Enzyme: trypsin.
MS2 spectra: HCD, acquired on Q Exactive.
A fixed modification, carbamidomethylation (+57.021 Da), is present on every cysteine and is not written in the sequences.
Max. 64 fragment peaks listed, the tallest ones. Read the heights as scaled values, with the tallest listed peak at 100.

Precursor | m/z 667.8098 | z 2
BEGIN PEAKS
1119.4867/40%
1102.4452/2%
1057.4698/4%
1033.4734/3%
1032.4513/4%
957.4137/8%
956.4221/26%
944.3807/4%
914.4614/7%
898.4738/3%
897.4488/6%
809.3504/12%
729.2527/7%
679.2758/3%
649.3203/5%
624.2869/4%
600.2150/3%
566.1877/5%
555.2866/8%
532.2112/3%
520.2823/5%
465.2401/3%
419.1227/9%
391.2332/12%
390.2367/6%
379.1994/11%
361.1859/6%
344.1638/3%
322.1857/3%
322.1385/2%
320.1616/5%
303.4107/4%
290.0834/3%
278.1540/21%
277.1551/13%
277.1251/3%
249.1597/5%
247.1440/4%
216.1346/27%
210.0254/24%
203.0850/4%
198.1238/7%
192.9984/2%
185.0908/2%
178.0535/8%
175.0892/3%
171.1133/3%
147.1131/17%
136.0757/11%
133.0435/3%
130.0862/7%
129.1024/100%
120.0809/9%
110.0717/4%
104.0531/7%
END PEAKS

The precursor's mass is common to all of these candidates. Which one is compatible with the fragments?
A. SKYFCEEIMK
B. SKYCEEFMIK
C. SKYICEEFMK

Answer: A

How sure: 99%
Ion assignments:
104.05,immonium M
120.08,immonium F
129.10,y1-H2O
130.09,y1-NH3
133.04,immonium C(cam)
136.08,immonium Y
147.11,y1
198.12,b2-H2O
216.13,b2
278.15,y2
290.08,internal CE
361.19,b3-H2O
379.20,b3
391.23,y3
419.12,internal CEE
520.28,y4
532.21,internal CEEI
600.22,internal YFCE
624.29,y9++
649.32,y5
809.35,y6
944.38,b7
956.42,y7
1057.47,b8
1102.45,y8-NH3
1119.49,y8